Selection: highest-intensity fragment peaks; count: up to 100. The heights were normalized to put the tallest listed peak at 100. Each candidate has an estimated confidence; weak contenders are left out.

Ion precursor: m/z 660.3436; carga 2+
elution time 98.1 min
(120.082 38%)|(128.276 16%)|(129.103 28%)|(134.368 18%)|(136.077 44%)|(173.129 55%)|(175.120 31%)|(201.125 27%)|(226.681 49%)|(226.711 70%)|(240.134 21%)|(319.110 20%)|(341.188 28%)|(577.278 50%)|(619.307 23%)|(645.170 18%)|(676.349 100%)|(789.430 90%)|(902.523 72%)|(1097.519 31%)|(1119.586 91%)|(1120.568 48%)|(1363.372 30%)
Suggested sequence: VTGC(cam)LIVC(cam)IER
ID confidence: confident
Formula: C55H98N16O17S2 | Theoretical neutral mass: 1318.6737 Da | Backbone bonds with an ion: 6 of 10 | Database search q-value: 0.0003 | Protein match: H/ACA ribonucleoprotein complex subunit DKC1 (DKC1, O60832) | Location: 128-138 | Precursor neutral mass: 1318.673 Da
What each peak is:
175.120  y(1)
577.278  y(4)
676.349  y(5)
789.430  y(6)
902.523  y(7)
1119.586  y(9)
201.125  b(2)
240.134  b(3)-H2O
173.129  a(2)
319.110  int. TGC(cam)

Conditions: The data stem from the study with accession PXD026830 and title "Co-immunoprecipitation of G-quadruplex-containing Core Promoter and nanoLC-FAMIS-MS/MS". Species of origin: Homo sapiens. Conditions of this sample: strain: HEK293T; material: nuclear extract; extract: pull-down with biotinylated G4-containing core promoter DNA; treatment: TMPyP4; dose: 20 µM. enzyme=trypsin. The peptide ions were fragmented by HCD; the mass spectrometer was Orbitrap Exploris 480.